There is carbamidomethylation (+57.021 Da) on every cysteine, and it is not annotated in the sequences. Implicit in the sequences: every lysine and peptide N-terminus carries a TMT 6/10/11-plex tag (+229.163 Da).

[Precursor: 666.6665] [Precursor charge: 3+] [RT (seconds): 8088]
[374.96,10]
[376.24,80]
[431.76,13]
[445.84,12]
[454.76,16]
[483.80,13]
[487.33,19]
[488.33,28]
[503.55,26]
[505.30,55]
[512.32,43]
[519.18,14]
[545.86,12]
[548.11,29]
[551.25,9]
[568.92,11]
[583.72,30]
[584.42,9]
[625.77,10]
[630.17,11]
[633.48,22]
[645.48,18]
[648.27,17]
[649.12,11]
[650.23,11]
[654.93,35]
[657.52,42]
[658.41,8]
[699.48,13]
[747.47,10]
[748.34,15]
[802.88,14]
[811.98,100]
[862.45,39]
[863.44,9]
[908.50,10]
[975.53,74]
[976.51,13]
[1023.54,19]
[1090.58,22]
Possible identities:
- LGSPDYIDCDQEK, probability 0.99
Monoisotopic mass: 1996.9818 Da; Precursor error: -2.0 ppm; Explained intensity: 70%; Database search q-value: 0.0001; Residues whose order the peaks leave open: L1-S3
Fragment matches: 374.96: y4^2; 376.24: y1; 431.76: b6^2; 454.76: y5^2; 487.33: b3; 488.33: b7^2 or y2-NH3; 505.30: y2; 512.32: y6^2; 545.86: b8^2; 568.92: y7^2; 584.42: b4; 625.77: b9^2; 633.48: y3; 699.48: b5; 747.47: b11^2 or y10-H2O^2; 748.34: y4; 802.88: b12-H2O^2; 811.98: b12^2; 862.45: b6; 863.44: b6 M+1; 908.50: y5; 975.53: b7; 976.51: b7 M+1; 1023.54: y6; 1090.58: b8

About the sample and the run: Taxon: Rattus norvegicus. The sample: strain: Han Wistar (RjHan:WI); time: 12 weeks on diet; diet: CDAA and CSAA animals mixed in one TMT plex. The enzyme used for digestion was trypsin. Tandem mass spectra were obtained on Orbitrap Fusion Lumos by means of CID fragmentation. Fragments were measured at unit resolution, so match them within 0.5 m/z.